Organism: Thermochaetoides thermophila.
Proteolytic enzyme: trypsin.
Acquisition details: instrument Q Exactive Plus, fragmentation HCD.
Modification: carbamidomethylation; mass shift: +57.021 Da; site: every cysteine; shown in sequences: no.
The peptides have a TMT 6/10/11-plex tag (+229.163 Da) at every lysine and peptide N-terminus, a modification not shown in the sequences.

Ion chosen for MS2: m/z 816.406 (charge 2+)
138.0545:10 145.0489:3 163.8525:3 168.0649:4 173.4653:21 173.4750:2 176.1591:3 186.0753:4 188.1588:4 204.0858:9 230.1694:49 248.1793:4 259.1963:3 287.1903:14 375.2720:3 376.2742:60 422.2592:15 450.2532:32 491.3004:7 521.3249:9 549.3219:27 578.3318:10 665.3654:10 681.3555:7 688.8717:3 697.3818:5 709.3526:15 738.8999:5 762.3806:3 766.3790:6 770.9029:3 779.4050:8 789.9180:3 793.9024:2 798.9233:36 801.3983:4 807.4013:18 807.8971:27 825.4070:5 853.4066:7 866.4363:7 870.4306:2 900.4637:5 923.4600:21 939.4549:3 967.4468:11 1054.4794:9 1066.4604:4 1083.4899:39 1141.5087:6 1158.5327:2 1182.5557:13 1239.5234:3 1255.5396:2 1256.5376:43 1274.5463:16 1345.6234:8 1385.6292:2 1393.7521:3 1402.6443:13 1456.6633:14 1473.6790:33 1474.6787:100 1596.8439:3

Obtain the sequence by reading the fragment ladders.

Converting the precursor at m/z 816.406 (2+) to neutral mass gives 1630.797 Da.

y series read C-terminus first; origin at water plus a proton (19.018):
y1 376.2742: +357.2564 = K(+229.16)
y2 491.3004: +115.0262 = D
y3 578.3318: +87.0314 = S
y4 665.3654: +87.0336 = S
y5 779.4050: +114.0396 = N
y6 866.4363: +87.0313 = S
y7 923.4600: +57.0237 = G
y8 1083.4899: +160.0299 = C(+57.02)
y9 1182.5557: +99.0658 = V
y10 1345.6234: +163.0677 = Y
Whole peptide (MH+) minus the last y ion: 286.18 = G with the terminal +229.16

b series, N-terminal end first, starting from the mass of a proton (1.007):
b1 287.1903: +286.1830 = G with the terminal +229.16
b2 450.2532: +163.0629 = Y
b3 549.3219: +99.0687 = V
b4 709.3526: +160.0307 = C(+57.02)
b5 766.3790: +57.0264 = G
b6 853.4066: +87.0276 = S
b7 967.4468: +114.0402 = N
b8 1054.4794: +87.0326 = S
b9 1141.5087: +87.0293 = S
b10 1256.5376: +115.0289 = D
Remainder from the last b ion to MH+ minus water: 357.26 = K(+229.16)

GYVCGSNSSDK matches; calculated mass 1630.803 Da.

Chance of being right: 0.99
What each peak is: 376.2742 is y1, 491.3004 is y2, 578.3318 is y3, 665.3654 is y4, 779.4050 is y5, 866.4363 is y6, 923.4600 is y7, 1083.4899 is y8, 1182.5557 is y9, 1345.6234 is y10, 287.1903 is b1, 450.2532 is b2, 549.3219 is b3, 709.3526 is b4, 766.3790 is b5, 853.4066 is b6, 967.4468 is b7, 1054.4794 is b8, 1141.5087 is b9, 1256.5376 is b10, 762.3806 is y5-NH3, 1066.4604 is y8-NH3, 259.1963 is a1, 422.2592 is a2, 521.3249 is a3, 681.3555 is a4, 825.4070 is a6, 939.4549 is a7, 807.4013 is precursor-H2O++, 807.8971 is precursor-NH3++, 230.1694 is tag ion